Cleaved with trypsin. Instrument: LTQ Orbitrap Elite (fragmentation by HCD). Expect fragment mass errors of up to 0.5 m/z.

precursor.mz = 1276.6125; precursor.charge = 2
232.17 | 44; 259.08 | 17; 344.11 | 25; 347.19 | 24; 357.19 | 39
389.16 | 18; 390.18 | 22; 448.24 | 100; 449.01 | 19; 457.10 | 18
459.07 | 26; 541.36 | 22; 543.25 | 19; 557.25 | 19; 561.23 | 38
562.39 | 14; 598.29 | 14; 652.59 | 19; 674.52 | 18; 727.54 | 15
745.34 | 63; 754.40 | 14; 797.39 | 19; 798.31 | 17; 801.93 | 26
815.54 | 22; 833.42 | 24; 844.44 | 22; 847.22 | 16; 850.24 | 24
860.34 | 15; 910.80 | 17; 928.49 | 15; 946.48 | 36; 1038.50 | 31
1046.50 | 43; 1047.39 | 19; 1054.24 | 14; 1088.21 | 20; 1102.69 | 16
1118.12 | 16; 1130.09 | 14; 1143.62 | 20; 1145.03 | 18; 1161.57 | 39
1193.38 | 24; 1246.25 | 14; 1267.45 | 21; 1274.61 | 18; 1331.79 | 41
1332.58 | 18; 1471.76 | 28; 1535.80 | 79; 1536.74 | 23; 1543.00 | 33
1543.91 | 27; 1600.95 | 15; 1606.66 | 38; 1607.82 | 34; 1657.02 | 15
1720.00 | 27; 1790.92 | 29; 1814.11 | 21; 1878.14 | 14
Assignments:
  232.17 y2
  347.19 y3
  448.24 y4
  561.23 y5
  674.52 y6
  745.34 y7
  844.44 y8
  1046.50 y10
  1161.57 y11
  1274.61 y12
  1331.79 y13
  1535.80 y15
  1606.66 y16
  1720.00 y17
  1790.92 y18
  1038.50 y21^2+
  390.18 b3
  833.42 b8
  946.48 b9
  543.25 y5-18
  1143.62 y11-18
  259.08 b2-18
  459.07 b4-18
  557.25 b5-17
  928.49 b9-18
  1267.45 precursor-18^2+
  562.39 y5 13C
  1047.39 y10 13C
  1536.74 y15 13C
  1607.82 y16 13C
Plausible peptides:
- EM[Oxidation]LSPTSAIAGM[Oxidation]GLDSDVALITDGR - secure
Modifications: oxidation on M2 and oxidation on M12 | Formula: C105H178N28O41S2 | Calculated mass: 2551.2146 Da | Bond coverage: 17 of 24 | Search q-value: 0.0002 | Species: Ruminiclostridium cellulolyticum | Precursor neutral mass: 2551.210 Da